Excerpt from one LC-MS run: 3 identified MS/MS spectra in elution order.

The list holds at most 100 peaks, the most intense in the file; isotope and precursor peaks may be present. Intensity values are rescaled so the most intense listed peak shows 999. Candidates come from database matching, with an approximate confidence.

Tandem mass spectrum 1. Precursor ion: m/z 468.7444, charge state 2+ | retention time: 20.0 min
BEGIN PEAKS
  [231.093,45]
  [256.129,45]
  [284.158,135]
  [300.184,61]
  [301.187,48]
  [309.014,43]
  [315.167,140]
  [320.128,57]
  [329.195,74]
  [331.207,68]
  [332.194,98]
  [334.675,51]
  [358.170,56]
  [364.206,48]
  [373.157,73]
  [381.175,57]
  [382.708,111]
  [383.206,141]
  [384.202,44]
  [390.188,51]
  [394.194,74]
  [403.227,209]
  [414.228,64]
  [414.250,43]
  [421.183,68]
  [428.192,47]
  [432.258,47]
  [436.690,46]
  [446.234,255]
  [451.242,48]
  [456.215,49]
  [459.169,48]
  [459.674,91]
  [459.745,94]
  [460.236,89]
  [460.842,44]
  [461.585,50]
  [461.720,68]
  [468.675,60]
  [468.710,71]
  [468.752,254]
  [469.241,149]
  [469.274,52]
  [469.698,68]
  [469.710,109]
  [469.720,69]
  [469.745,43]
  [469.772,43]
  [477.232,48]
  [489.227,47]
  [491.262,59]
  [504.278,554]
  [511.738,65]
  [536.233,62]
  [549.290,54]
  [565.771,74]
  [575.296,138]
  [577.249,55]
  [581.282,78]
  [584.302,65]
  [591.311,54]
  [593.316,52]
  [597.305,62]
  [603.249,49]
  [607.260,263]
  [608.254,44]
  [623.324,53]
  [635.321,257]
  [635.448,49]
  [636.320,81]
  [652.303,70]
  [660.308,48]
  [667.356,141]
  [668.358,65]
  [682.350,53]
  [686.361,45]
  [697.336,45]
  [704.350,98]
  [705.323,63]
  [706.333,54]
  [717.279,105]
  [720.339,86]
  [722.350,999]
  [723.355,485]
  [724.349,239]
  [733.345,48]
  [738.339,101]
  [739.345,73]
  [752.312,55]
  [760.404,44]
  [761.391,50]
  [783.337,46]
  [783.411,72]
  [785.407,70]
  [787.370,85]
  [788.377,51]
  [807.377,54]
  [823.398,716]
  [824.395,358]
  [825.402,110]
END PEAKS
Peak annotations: y3 (332.19), y4 (403.23), y5 (504.28), y6 (635.32), y7 (722.35), y8 (823.40), b7 (733.35), y3-NH3 (315.17), y7-H2O (704.35), y7-NH3 (705.32), b3-H2O (284.16), parent-H2O 2+ (459.75), parent-NH3 2+ (460.24), internal TSM (320.13), internal TAQG (358.17), y6 iso1 (636.32), y7-NH3 iso1 (706.33), y7 iso1 (723.36), y8 iso1 (824.40), y8 iso2 (825.40)
Peptide call: LTSMTAQGK 0.99
Elemental formula: C38H69N11O14S
Precursor mass error: -0.4 ppm
Backbone bonds with an ion: 7 of 8
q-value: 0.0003
Residues whose order the peaks leave open: G8-K9

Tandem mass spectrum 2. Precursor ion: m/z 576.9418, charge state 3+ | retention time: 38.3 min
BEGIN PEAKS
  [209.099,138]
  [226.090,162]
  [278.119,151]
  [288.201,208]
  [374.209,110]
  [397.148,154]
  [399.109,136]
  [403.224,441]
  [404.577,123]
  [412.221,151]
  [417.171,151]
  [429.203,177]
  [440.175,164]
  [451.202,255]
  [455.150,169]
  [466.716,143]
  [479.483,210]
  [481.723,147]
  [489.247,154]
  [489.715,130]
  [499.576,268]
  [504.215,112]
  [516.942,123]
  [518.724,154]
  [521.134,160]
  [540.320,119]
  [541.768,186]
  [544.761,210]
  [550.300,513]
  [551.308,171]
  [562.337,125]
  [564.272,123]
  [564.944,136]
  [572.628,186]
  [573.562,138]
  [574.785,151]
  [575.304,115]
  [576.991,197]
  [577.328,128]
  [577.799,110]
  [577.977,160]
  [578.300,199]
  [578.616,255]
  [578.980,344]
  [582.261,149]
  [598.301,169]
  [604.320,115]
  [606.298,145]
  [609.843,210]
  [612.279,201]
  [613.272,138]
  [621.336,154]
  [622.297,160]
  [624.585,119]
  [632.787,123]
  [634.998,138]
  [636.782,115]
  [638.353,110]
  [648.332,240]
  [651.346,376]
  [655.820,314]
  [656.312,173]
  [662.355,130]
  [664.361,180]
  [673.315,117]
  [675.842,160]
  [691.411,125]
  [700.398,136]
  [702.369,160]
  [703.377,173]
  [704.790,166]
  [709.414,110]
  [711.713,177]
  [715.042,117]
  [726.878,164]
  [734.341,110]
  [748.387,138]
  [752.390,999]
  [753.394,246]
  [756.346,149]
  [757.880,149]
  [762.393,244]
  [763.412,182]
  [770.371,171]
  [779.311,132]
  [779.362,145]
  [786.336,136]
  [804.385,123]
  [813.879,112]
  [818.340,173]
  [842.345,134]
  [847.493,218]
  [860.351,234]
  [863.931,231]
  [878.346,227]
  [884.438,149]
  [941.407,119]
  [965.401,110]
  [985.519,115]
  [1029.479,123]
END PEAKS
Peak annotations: y2 (288.20), y3 (403.22), y4 (550.30), y5 (651.35), y6 (752.39), b4 (504.22), b8 (878.35), y13-H2O 2+ (734.34), b8-H2O (860.35), y4 iso1 (551.31), y6 iso1 (753.39)
Peptide call: KDEMGSETVTTFDIR 0.99
Elemental formula: C72H117N19O28S
Precursor mass error: -0.0 ppm
Backbone bonds with an ion: 7 of 14
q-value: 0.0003
Residues whose order the peaks leave open: K1-M4, G5-T8, I14-R15

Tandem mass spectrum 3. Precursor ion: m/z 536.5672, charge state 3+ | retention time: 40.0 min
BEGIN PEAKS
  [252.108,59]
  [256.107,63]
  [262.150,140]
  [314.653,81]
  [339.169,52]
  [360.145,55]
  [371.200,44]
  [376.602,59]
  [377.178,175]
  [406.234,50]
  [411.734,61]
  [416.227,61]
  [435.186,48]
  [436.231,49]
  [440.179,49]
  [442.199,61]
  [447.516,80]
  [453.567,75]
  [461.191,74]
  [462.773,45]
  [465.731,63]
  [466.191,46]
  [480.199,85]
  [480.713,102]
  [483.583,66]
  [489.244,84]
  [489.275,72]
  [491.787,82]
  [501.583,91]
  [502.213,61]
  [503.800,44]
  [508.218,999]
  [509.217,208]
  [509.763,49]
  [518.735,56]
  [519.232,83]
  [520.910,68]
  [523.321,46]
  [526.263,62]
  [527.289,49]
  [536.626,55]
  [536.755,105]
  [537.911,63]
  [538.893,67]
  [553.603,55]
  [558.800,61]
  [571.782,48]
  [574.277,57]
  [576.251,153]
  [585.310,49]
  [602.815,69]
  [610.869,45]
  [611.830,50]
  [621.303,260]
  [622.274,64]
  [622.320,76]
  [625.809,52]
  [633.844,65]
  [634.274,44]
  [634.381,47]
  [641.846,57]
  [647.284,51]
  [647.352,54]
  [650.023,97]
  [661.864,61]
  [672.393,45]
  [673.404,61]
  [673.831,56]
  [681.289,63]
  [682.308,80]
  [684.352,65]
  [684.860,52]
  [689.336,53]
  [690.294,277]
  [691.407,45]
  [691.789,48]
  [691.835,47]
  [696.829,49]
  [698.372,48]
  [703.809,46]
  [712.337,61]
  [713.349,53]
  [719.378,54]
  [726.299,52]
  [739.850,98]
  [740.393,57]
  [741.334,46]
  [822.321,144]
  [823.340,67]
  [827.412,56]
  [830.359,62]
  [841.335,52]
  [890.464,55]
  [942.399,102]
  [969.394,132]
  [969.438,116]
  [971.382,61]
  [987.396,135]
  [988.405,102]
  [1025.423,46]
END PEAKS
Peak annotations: y2 (262.15), y3 (377.18), y4 (508.22), y5 (621.30), y7 2+ (442.20), y13 2+ (690.29), b10 (987.40), y13-H2O 2+ (681.29), b6-H2O (519.23), b7-H2O (576.25), b9-H2O (822.32), b10-H2O (969.39), internal GGH (252.11), y4 iso1 (509.22), b10 iso1 (988.41)
Peptide call: EVGGHGGMDFIMDSR 0.99
Elemental formula: C66H102N20O23S2
Precursor mass error: -4.4 ppm
Backbone bonds with an ion: 6 of 14
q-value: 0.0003
Residues whose order the peaks leave open: E1-V2, G3-M8, D9-F10, S14-R15

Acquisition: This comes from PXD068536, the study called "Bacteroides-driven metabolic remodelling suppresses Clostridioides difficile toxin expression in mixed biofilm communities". Organism(s): Phocaeicola dorei CL02T00C15. Biofilms in SAB+ medium under anaerobic conditions; tryptic digestion; label-free nanoLC (C18 PepSep) coupled to timsTOF Pro in DDA-PASEF mode. Recorded for this sample: strain: CL02T00C15; medium: SAB+ broth. Digestion enzyme: trypsin. Acquisition was done on timsTOF Pro.